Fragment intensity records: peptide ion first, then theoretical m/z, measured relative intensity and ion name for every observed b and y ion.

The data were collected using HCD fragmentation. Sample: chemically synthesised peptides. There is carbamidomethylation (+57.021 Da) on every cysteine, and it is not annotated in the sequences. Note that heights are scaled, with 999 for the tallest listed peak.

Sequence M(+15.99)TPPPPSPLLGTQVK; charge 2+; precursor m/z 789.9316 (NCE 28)
147.113	10	y1
249.090	50	b2
532.309	10	y5
568.837	270	y11++
617.364	200	y12++
665.890	999	y13++
855.530	20	y8
1039.615	40	y10
1136.667	130	y11
1233.720	110	y12
1330.773	70	y13

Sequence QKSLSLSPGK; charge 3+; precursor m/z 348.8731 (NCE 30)
147.113	170	y1
151.097	110	y3++
194.613	40	y4++
204.134	410	y2
257.161	10	b2
301.187	999	y3
344.193	40	b3
388.219	519	y4
457.277	10	b4
501.303	60	y5
544.309	40	b5
588.335	60	y6
788.451	10	y8

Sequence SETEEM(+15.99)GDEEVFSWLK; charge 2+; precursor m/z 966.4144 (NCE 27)
147.113	210	y1
217.082	360	b2
260.197	370	y2
318.130	240	b3
446.276	280	y3
447.172	170	b4
533.308	619	y4
576.215	220	b5
678.811	70	y11++
680.377	739	y5
723.250	120	b6
743.332	170	y12++
779.445	310	y6
780.272	30	b7
807.853	50	y13++
858.377	420	y14++
895.299	80	b8
908.488	260	y7
1024.341	40	b9
1037.530	290	y8
1152.557	190	y9
1153.384	60	b10
1209.579	999	y10
1252.452	100	b11
1356.614	589	y11
1399.521	60	b12
1485.657	420	y12
1614.699	120	y13
1715.747	60	y14
1785.716	20	b15

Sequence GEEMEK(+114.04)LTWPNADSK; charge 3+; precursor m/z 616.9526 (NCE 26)
147.113	40	y1
187.071	190	b2
234.145	110	y2
316.114	100	b3
316.156	230	y6++
349.172	30	y3
409.196	80	y7++
420.209	40	y4
447.154	20	b4
516.261	20	y9++
516.737	30	b8++
534.252	60	y5
576.197	40	b5
631.305	999	y6
637.330	70	y10++
701.852	30	y11++
767.372	80	y12++
817.384	250	y7
831.893	90	y13++
918.432	150	y8
931.419	80	b7
1031.516	50	y9
1032.467	200	b8
1218.546	40	b9

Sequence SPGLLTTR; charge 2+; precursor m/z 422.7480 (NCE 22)
175.119	20	y1
185.092	260	b2
242.114	160	b3
276.167	30	y2
330.706	20	y6++
355.198	190	b4
377.214	270	y3
379.232	999	y7++
468.282	80	b5
490.298	619	y4
603.382	110	y5
660.404	639	y6
757.457	30	y7

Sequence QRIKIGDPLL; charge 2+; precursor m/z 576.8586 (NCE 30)
245.186	90	y2
285.167	60	b2
342.239	719	y3
406.243	290	b7++
454.769	290	b8++
511.311	979	b9++
526.346	100	b4
639.430	100	b5
811.478	999	b7

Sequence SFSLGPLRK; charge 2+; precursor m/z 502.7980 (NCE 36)
147.113	50	y1
235.108	420	b2
285.690	120	y5++
303.214	30	y2
322.140	210	b3
342.232	50	y6++
385.748	100	y7++
416.298	10	y3
459.282	10	y8++
513.351	300	y4
570.372	989	y5
683.456	390	y6
770.488	999	y7

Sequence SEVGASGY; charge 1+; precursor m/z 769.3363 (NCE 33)
182.081	400	y1
217.082	999	b2
239.103	400	y2
316.150	220	b3
326.135	460	y3
373.172	330	b4
397.172	120	y4
444.209	200	b5
454.193	140	y5
531.241	30	b6
553.262	170	y6

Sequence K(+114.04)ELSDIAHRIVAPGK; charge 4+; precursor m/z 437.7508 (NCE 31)
147.113	160	y1
204.134	120	y2
243.140	30	b3++
293.184	60	y8+++
301.187	639	y3
316.863	110	y9+++
354.557	170	y10+++
370.742	70	y7++
372.224	160	y4
392.900	50	y11+++
421.910	100	y12+++
439.272	490	y8++
459.605	100	y13+++
471.293	30	y5
474.791	999	y9++
483.272	20	b12+++
485.272	140	b3
502.619	30	y14+++
515.623	40	b13+++
531.333	290	y10++
588.846	310	y11++
632.362	639	y12++
687.331	170	b5
688.904	220	y13++
724.404	40	b12++
740.478	40	y7
753.425	110	y14++
800.415	30	b6
877.537	80	y8
948.574	40	y9

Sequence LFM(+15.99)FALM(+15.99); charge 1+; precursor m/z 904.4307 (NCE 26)
166.053	90	y1
261.160	30	b2
279.137	210	y2
350.174	120	y3
408.195	450	b3
497.243	390	y4
555.264	250	b4
626.301	999	b5
644.278	200	y5
739.385	420	b6
791.347	50	y6

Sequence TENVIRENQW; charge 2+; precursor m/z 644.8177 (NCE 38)
205.097	200	y1
231.098	999	b2
333.156	40	y2
345.140	559	b3
444.209	160	b4
447.199	20	y3
557.293	20	b5
713.394	120	b6
732.342	400	y5
842.437	70	b7
845.426	819	y6
944.495	300	y7
956.480	240	b8
1058.538	889	y8
1084.538	150	b9
1187.580	30	y9

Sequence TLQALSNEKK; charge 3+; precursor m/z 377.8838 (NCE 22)
147.113	102	y1
215.139	461	b2
275.208	154	y2
303.166	77	y5++
343.198	77	b3
359.708	128	y6++
395.227	384	y7++
414.235	77	b4
459.256	999	y8++
515.798	333	y9++
518.293	102	y4
605.325	359	y5
718.409	205	y6
789.446	154	y7

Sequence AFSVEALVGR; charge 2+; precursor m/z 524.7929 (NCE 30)
175.119	30	y1
219.113	310	b2
232.140	130	y2
306.145	160	b3
331.209	130	y3
372.224	10	y7++
405.213	10	b4
444.293	170	y4
515.330	390	y5
644.373	829	y6
743.441	280	y7
830.473	999	y8
977.541	20	y9

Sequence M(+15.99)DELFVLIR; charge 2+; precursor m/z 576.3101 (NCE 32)
175.119	180	y1
263.070	490	b2
288.203	130	y2
392.112	519	b3
401.287	350	y3
500.355	509	y4
505.196	100	b4
647.424	999	y5
652.265	20	b5
751.333	10	b6
760.508	639	y6
889.551	330	y7
1004.578	200	y8